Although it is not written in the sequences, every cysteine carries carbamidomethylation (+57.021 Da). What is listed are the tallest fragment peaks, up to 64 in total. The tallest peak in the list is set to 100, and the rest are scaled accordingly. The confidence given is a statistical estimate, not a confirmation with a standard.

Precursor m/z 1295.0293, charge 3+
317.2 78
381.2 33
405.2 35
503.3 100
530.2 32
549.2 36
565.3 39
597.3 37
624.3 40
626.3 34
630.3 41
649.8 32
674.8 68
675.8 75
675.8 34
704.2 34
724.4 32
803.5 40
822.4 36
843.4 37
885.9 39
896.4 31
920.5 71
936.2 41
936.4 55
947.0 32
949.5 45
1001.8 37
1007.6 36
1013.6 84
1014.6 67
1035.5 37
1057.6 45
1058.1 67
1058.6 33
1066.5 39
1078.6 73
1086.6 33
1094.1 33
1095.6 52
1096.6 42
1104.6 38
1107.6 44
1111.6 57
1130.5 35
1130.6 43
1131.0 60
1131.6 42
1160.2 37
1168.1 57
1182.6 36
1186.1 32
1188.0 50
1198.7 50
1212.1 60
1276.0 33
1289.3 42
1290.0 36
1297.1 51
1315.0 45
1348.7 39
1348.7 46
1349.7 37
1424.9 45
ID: ELTWVTGIILAILTVSFGVTGYSLPWDQVGYWAVK
Confidence: 90%
Precursor mass error: +0.3 ppm | Matched intensity: 26% | Cleavages seen: 11 of 34 | Neutral mass: 3882.066 Da | Residues the ladder does not order: E1-W4, V5-V15, S16-V19, P25-Q28, V29-Y31, A33-K35
Fragment assignments:
y4: 503.3
b9 or y18++: 1013.6
y3: 317.2
b20++: 1058.1
y20++: 1131.0
b23++: 1212.1
b22++: 1168.1
y11: 1348.7
p-H2O+++: 1289.3
y11 iso1: 1349.7
y7: 822.4
b19++: 1007.6
b21++: 1086.6
b4: 530.2

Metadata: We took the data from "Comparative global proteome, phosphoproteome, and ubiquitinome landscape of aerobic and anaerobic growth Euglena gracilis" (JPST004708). Sample organism: Euglena gracilis. Euglena gracilis cells were grown aerobically in nitrogen-free medium and then shifted to sealed, dark, non-shaken anaerobic incubation for 2 days, to study metabolic adaptation to anoxia. Global proteome, phosphoproteome and ubiquitome were profiled with three biological replicates per condition; these runs are the ubiquitinome (K-GG enriched) set. Conditions of this sample: strain: NIES-48; material: cells; treatment: anaerobic (sealed, dark, no shaking, 2 days); medium: nitrogen-free modified Cramer-Myers medium pH 3.5; extract: K-epsilon-GG ubiquitin remnant peptide enrichment; method: timsTOF HT, 60 min gradient, DDA. Protease used: trypsin. Expect fragment mass errors of up to 0.5 m/z.